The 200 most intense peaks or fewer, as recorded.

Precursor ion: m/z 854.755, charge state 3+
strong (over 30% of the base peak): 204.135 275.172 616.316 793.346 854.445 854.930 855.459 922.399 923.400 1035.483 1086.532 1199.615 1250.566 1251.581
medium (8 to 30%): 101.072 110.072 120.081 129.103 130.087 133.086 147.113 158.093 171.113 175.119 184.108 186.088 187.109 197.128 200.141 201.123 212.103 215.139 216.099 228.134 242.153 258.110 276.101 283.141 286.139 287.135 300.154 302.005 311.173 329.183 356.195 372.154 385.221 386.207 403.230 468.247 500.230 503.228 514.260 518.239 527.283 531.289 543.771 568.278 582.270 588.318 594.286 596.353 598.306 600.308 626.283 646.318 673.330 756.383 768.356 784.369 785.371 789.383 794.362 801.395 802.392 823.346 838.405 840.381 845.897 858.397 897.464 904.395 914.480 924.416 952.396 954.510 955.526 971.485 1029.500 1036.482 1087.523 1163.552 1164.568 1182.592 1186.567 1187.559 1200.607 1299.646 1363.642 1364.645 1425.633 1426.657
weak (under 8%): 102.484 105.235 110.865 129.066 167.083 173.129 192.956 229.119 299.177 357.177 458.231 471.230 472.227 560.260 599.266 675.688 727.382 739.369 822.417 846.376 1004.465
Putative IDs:
1. VQQM(ox)IGQIDGLISQLEM(ox)DQQAGK, confident, 99%
Bond coverage: 21 of 22; Source protein: Mitochondrial proton/calcium exchanger protein (LETM1, O95202); Residues: 612-634; Species: Homo sapiens; Order taken from the database: V1-Q2
Peak assignments: 147.113 y1 +K, 204.135 y2 +G, 275.172 y3 +A, 403.230 y4 +Q, 531.289 y5 +Q, 646.318 y6 +D, 793.346 y7 +M(ox), 922.399 y8 +E, 1035.483 y9 +L, 518.239 y9^2, 1163.552 y10 +Q, 582.270 y10^2, 1250.566 y11 +S, 1363.642 y12 +I, 228.134 b2 +VQ, 356.195 b3 +Q, 503.228 b4 +M(ox), 616.316 b5 +I, 673.330 b6 +G, 801.395 b7 +Q, 914.480 b8 +I, 1029.500 b9 +D, 1086.532 b10 +G, 1199.615 b11 +L, 129.103 y1-H2O, 130.087 y1-NH3, 187.109 y2-NH3, 385.221 y4-H2O, 386.207 y4-NH3, 514.260 y5-NH3, 858.397 y8-CH4SO, 904.395 y8-H2O, 971.485 y9-CH4SO, 1186.567 y11-CH4SO, 598.306 b5-H2O, 784.369 b7-NH3, 897.464 b8-NH3, 1182.592 b11-NH3, 200.141 a2, 588.318 a5, 129.066 AG internal, 158.093 GQ-CO internal, 171.113 IG internal, 173.129 IS-CO internal, 186.088 GQ internal, 201.123 IS internal, 216.099 SQ internal, 229.119 ID internal, 276.101 QM(ox) internal, 286.139 IDG internal, 311.173 ISQ-H2O internal, 329.183 ISQ internal, 357.177 QID internal, 372.154 DQQ internal, 101.072 immonium Q, 785.371 b7-NH3 M+1, 802.392 b7 M+1, 923.400 y8 M+1, 1036.482 y9 M+1, 1364.645 y12 M+1

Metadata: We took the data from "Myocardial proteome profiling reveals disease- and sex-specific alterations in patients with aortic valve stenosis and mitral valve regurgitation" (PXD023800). The sample comes from Homo sapiens. Sample details: run type: pooled QC; method: Q Exactive HF-X, label-free data-dependent acquisition, unfractionated. Enzyme: trypsin. The technique used to fragment the peptides was HCD.